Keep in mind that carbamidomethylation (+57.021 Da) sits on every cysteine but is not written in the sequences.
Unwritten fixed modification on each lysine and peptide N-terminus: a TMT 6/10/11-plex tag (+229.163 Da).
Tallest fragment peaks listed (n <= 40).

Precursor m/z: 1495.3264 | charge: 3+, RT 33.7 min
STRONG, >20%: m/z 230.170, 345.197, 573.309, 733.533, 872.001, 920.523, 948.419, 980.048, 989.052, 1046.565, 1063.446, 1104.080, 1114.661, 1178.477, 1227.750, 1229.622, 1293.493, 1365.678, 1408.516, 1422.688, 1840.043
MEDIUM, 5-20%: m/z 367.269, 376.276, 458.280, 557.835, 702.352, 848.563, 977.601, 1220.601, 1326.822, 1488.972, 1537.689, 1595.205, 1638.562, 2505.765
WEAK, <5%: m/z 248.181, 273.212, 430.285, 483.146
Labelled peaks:
| m/z | ion |
|---|---|
| 230.170 | whole tag |
| 345.197 | b1+ |
| 367.269 | y2++ |
| 376.276 | y1+ |
| 430.285 | a2+ |
| 458.280 | b2+ |
| 483.146 | internal-DHDD |
| 557.835 | y5++ |
| 573.309 | b3+ |
| 702.352 | b4+ |
| 733.533 | y2+ |
| 848.563 | y3+ |
| 872.001 | y11++ |
| 920.523 | y12++ |
| 948.419 | b6+ |
| 977.601 | y4+ |
| 980.048 | y13-H2O++ |
| 989.052 | y13++ |
| 1046.565 | y14++ |
| 1063.446 | b7+ |
| 1104.080 | y15++ |
| 1114.661 | y5+ |
| 1178.477 | b8+ |
| 1227.750 | y6+ |
| 1293.493 | b9+ |
| 1326.822 | y7+ |
| 1365.678 | y20++ |
| 1408.516 | b10+ |
| 1488.972 | parent-H2O+++ |
| 1638.562 | b12+ |
| 1840.043 | y12+ |
Call: DLDEMDDDDDDDDVGDHDDDHPGMEVVLHEDKK at M+1 (prob. 99%)
PTMs: only the fixed ones
Monoisotopic mass: 4481.9480 Da
Cleavages seen: 23 of 32
From protein: 116 kDa U5 small nuclear ribonucleoprotein component (EFTUD2, Q15029)
Protein's organism: Homo sapiens
Residues the ladder does not order: M5-D6, V14-D18, G23-V26

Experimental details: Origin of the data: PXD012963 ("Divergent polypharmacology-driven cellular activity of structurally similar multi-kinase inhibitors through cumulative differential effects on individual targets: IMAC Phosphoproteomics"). This one is from Homo sapiens. Sample details: strain: NCI-H1155; material: cells; health: lung cancer cell line; dose: 1 µM; time: 3 h; extract: IMAC phosphopeptide enrichment; tmt channels: DMSO vehicle, foretinib, cabozantinib (duplicates each). The protease used was trypsin. What were the spectra measured on? Q Exactive.